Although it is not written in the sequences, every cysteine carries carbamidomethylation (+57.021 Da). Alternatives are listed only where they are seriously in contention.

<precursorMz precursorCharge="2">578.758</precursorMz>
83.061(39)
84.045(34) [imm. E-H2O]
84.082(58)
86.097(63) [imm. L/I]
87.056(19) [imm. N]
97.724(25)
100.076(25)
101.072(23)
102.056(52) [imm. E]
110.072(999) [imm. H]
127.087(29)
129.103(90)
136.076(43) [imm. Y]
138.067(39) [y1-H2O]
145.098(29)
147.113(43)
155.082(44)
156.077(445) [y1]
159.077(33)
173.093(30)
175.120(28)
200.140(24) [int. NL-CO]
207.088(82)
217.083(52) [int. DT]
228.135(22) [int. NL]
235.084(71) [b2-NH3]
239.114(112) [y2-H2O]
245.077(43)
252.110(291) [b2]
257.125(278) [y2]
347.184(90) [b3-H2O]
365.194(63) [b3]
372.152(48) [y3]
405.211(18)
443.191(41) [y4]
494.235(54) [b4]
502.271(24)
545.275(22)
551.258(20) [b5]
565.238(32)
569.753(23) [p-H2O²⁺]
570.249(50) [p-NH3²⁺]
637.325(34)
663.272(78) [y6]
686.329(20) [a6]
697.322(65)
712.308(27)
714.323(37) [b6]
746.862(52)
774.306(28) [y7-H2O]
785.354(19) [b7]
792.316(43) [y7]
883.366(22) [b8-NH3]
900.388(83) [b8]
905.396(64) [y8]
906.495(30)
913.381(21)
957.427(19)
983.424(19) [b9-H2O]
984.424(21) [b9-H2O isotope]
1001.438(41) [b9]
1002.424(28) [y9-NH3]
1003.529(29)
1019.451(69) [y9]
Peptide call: HNLEGYADTH
Est. probability: 99%
Formula: C49H69N15O18 | Intensity explained: 78% | Cleavages seen: 9 of 9 | Specificity: one end was not made by the enzyme | Residues whose order the peaks leave open: none

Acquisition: In terms of species, the sample is from Nematostella vectensis. Sample conditions: material: whole polyps (3 females pooled); strain: North Carolina population; treatment: control (20 °C, normal conditions). The proteins underwent trypsin digestion. Instrument = Q Exactive; fragmentation = HCD.